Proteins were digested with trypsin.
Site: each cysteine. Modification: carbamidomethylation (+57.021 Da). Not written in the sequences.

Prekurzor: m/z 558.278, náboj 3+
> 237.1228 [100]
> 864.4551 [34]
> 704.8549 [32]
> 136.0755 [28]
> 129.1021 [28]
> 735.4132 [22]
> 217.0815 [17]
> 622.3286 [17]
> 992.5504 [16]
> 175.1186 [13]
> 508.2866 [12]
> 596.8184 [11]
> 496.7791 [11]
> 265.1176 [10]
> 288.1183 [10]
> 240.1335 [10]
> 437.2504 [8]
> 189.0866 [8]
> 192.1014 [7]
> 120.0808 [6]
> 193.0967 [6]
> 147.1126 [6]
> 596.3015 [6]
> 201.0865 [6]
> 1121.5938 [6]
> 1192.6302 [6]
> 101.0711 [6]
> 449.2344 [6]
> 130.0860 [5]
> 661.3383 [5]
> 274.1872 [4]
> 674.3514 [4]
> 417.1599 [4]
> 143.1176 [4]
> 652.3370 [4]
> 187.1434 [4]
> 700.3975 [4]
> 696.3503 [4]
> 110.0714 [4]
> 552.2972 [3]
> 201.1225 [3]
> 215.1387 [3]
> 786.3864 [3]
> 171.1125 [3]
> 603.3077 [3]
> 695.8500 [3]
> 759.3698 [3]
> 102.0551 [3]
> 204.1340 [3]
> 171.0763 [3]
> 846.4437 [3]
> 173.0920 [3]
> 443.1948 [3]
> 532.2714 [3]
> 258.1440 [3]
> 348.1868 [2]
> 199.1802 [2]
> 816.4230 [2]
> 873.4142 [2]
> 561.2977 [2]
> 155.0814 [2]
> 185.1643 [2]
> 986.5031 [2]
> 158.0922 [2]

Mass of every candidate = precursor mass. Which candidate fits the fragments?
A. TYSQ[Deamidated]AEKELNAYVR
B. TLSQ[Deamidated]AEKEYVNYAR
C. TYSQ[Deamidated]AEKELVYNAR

Answer: A

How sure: 99%
Assignments: 175.1186: y1; 274.1872: y2; 437.2504: y3; 508.2866: y4; 622.3286: y5; 735.4132: y6; 864.4551: y7; 992.5504: y8; 496.7791: y8++; 1121.5938: y9; 561.2977: y9++; 1192.6302: y10; 596.8184: y10++; 661.3383: y11++; 704.8549: y12++; 786.3864: y13++; 265.1176: b2; 158.0922: y1-NH3; 846.4437: y7-H2O; 552.2972: y9-H2O++; 652.3370: y11-H2O++; 695.8500: y12-H2O++; 237.1228: a2; 173.0920: internal Q[Deamidated]A-CO; 189.0866: internal SQ[Deamidated]-CO; 201.0865: internal Q[Deamidated]A; 217.0815: internal SQ[Deamidated]; 240.1335: internal EK-H2O; 258.1440: internal EK; 288.1183: internal SQ[Deamidated]A; 417.1599: internal SQ[Deamidated]AE; 102.0551: E immonium; 136.0755: Y immonium; 696.3503: y12-H2O++ isotope